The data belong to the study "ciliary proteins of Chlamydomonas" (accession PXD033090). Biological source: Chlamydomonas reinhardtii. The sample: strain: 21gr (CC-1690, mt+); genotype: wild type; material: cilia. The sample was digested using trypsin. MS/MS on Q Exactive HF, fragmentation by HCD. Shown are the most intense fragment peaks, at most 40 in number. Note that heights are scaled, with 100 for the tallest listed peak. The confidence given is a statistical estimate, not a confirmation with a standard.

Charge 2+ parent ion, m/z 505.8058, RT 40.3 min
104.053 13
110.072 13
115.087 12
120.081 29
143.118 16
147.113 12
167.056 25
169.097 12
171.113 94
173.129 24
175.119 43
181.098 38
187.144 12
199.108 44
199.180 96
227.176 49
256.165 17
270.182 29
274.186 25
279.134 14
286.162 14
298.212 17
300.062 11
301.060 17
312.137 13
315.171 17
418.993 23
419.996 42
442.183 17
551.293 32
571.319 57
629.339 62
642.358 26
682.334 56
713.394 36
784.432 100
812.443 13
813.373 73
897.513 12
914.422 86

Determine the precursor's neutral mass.
1009.597 Da; that is (m/z − 1.00728) times 2.

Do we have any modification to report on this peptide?
The answer is no.

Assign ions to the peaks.
784.43 → y8
199.18 → a2
571.32 → y5
227.18 → b2
175.12 → y1
713.39 → y7
642.36 → y6
274.19 → y2
298.21 → b3
256.17 → internal LAA
286.16 → y5^2+
897.51 → y9

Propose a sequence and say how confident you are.
ILAAAPAEVR (confidence 99%)

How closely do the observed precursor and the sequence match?
The error is +5.0 ppm, given a calculated m/z of 505.8033.

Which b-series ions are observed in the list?
b2 and b3.

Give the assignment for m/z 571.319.
The ion observed at m/z 571.319 is y5. It represents the last 5 residues (PAEVR), charge 1+.

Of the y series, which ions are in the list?
y1, y2, y5, y6, y7, y8 and y9.